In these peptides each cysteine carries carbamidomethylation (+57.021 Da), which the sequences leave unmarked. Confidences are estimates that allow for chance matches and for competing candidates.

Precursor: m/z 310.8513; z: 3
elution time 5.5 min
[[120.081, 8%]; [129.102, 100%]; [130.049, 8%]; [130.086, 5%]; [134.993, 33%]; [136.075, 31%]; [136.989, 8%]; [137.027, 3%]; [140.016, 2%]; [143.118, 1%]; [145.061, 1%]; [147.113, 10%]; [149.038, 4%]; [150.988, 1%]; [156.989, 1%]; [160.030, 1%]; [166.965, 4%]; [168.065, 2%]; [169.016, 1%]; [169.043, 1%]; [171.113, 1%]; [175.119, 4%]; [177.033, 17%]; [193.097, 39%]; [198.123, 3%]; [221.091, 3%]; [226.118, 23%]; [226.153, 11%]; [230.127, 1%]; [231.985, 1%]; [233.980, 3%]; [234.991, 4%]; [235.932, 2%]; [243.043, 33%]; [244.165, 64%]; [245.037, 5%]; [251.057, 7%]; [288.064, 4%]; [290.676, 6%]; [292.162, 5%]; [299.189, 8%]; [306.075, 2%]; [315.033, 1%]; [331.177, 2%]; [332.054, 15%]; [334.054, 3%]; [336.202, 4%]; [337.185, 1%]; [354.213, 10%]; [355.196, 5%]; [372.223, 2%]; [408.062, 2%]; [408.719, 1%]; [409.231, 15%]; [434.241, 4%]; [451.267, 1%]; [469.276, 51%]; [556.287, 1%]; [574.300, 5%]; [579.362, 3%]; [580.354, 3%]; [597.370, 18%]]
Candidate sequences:
1. IGYKPQPK, probability 99%
Molecular formula: C44H71N11O11; Theoretical neutral mass: 929.5335 Da; Error: -1.5 ppm; Share of listed intensity explained: 55%; Backbone bonds with an ion: 7 of 7; Order not fixed by the main ion series: none
Peak identities: y1-H2O at 129.102; y1-NH3 at 130.086; immonium Y at 136.075; a2 at 143.118; y1 at 147.113; b2 at 171.113; y2-H2O at 226.153; y2 at 244.165; y5-NH3++ at 290.676; y5++ at 299.189; y3-H2O at 354.213; y3-NH3 at 355.196; y3 at 372.223; y7++ at 409.231; y4-H2O at 451.267; y4 at 469.276; y5 at 597.370

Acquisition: Sampled organism(s): Homo sapiens. Recorded for this sample: strain: HEK293; material: cells; method: affinity purification LC-MS/MS, Q Exactive. Protease: trypsin. Frag. method: HCD.